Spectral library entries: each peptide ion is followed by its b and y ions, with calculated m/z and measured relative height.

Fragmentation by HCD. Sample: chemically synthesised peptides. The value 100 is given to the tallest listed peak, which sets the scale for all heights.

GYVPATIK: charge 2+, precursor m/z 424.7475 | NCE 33
<peaks>
(147.113;16) [y1]
(221.092;62) [b2]
(260.197;12) [y2]
(265.171;15) [y5++]
(314.705;1) [y6++]
(320.160;1) [b3]
(361.245;20) [y3]
(432.282;12) [y4]
(529.334;100) [y5]
(628.403;26) [y6]
</peaks>

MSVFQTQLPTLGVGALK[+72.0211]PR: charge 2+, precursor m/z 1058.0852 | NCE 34
<peaks>
(175.119;6) [y1]
(219.080;3) [b2]
(272.172;7) [y2]
(318.148;7) [b3]
(465.217;2) [b4]
(472.288;5) [y3]
(585.372;2) [y4]
(593.275;1) [b5]
(656.409;2) [y5]
(694.323;1) [b6]
(713.430;9) [y6]
(812.499;3) [y7]
(822.381;1) [b7]
(869.520;15) [y8]
(935.466;2) [b8]
(982.604;4) [y9]
(1083.652;3) [y10]
(1133.566;2) [b10]
(1180.705;100) [y11]
(1293.789;20) [y12]
(1421.848;12) [y13]
(1522.895;14) [y14]
(1650.954;3) [y15]
</peaks>

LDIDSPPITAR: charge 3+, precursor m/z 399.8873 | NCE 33
<peaks>
(175.119;37) [y1]
(229.118;33) [b2]
(246.156;6) [y2]
(279.174;4) [y5++]
(327.700;3) [y6++]
(342.202;8) [b3]
(347.204;34) [y3]
(457.229;4) [b4]
(460.288;32) [y4]
(557.341;100) [y5]
(654.393;2) [y6]
(741.425;2) [y7]
(856.452;2) [y8]
</peaks>

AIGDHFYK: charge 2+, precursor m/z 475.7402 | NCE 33
<peaks>
(147.113;28) [y1]
(185.128;21) [b2]
(242.150;3) [b3]
(297.655;4) [y4++]
(310.176;10) [y2]
(355.169;3) [y5++]
(383.680;8) [y6++]
(440.222;16) [y7++]
(457.245;26) [y3]
(494.236;4) [b5]
(594.303;35) [y4]
(641.304;4) [b6]
(709.330;5) [y5]
(766.352;100) [y6]
(879.436;4) [y7]
</peaks>

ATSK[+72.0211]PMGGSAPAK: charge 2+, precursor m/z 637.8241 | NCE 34
<peaks>
(147.113;19) [y1]
(173.092;18) [b2]
(218.150;4) [y2]
(315.203;24) [y3]
(386.240;5) [y4]
(408.208;10) [y9++]
(508.266;4) [y10++]
(587.315;15) [y7]
(718.355;8) [y8]
(815.408;100) [y9]
(1015.524;5) [y10]
(1102.556;4) [y11]
</peaks>

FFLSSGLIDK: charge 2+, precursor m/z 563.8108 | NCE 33
<peaks>
(147.113;10) [y1]
(262.140;20) [y2]
(295.144;48) [b2]
(375.224;20) [y3]
(408.228;3) [b3]
(416.742;1) [y8++]
(488.308;3) [y4]
(495.260;1) [b4]
(545.329;11) [y5]
(632.361;24) [y6]
(639.314;1) [b6]
(719.393;72) [y7]
(832.477;100) [y8]
(979.546;18) [y9]
</peaks>

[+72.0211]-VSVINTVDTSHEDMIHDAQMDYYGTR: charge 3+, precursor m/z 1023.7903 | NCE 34
<peaks>
(175.119;31) [y1]
(333.188;31) [y3]
(496.251;23) [y4]
(659.315;100) [y5]
(686.372;5) [b6]
(774.342;17) [y6]
(1300.045;8) [y22++]
</peaks>

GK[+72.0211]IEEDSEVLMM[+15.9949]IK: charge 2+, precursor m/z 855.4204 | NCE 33
<peaks>
(147.113;22) [y1]
(258.145;100) [b2]
(260.197;11) [y2]
(371.229;17) [b3]
(407.232;15) [y3]
(538.273;16) [y4]
(651.357;17) [y5]
(966.500;13) [y8]
(1081.527;27) [y9]
(1210.569;9) [y10]
(1339.612;24) [y11]
(1452.696;8) [y12]
</peaks>

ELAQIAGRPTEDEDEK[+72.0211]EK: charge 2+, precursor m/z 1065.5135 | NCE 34
<peaks>
(147.113;45) [y1]
(243.134;47) [b2]
(276.155;56) [y2]
(314.171;24) [b3]
(442.230;57) [b4]
(476.271;97) [y3]
(605.314;49) [y4]
(720.341;30) [y5]
(839.473;48) [b8]
(849.384;32) [y6]
(944.450;37) [y16++]
(1281.643;56) [b12]
(1291.554;46) [y10]
(1410.686;23) [b13]
(1504.676;46) [y12]
(1525.713;100) [b14]
(1575.713;49) [y13]
(1654.755;92) [b15]
(1854.872;30) [b16]
(1983.914;22) [b17]
</peaks>

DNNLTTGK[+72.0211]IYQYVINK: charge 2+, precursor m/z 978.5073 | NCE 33
<peaks>
(147.113;33) [y1]
(230.077;100) [b2]
(261.156;54) [y2]
(344.120;67) [b3]
(374.240;42) [y3]
(457.204;18) [b4]
(473.308;24) [y4]
(558.252;6) [b5]
(636.372;26) [y5]
(764.430;15) [y6]
(927.493;42) [y7]
(1040.578;31) [y8]
(1240.694;12) [y9]
(1297.715;30) [y10]
(1398.763;38) [y11]
(1499.810;38) [y12]
</peaks>

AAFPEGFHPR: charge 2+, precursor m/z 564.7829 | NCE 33
<peaks>
(143.081;7) [b2]
(175.119;17) [y1]
(272.172;19) [y2]
(290.150;3) [b3]
(371.685;3) [y6++]
(409.231;9) [y3]
(420.212;77) [y7++]
(493.746;14) [y8++]
(556.299;7) [y4]
(613.320;38) [y5]
(742.363;34) [y6]
(839.416;100) [y7]
(986.484;9) [y8]
</peaks>

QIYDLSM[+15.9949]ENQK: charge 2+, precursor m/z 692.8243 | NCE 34
<peaks>
(147.113;100) [y1]
(242.150;19) [b2]
(275.171;8) [y2]
(405.213;87) [b3]
(433.208;8) [y7++]
(520.240;8) [b4]
(633.324;14) [b5]
(867.392;16) [b7]
</peaks>

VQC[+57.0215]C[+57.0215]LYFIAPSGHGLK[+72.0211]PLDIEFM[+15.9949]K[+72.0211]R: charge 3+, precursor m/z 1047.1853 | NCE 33
<peaks>
(175.119;33) [y1]
(228.134;90) [b2]
(375.235;7) [y2]
(388.165;6) [b3]
(548.196;60) [b4]
(669.339;21) [y4]
(798.381;11) [y5]
(872.459;12) [y13++]
(911.466;32) [y6]
(952.463;6) [b16++]
(993.012;71) [y16++]
(1026.492;23) [y7]
(1028.530;40) [y17++]
(1085.072;18) [y18++]
(1158.606;18) [y19++]
(1236.629;100) [y9]
(1240.138;21) [y20++]
(1436.745;21) [y10]
(1549.829;8) [y11]
(1606.851;30) [y12]
</peaks>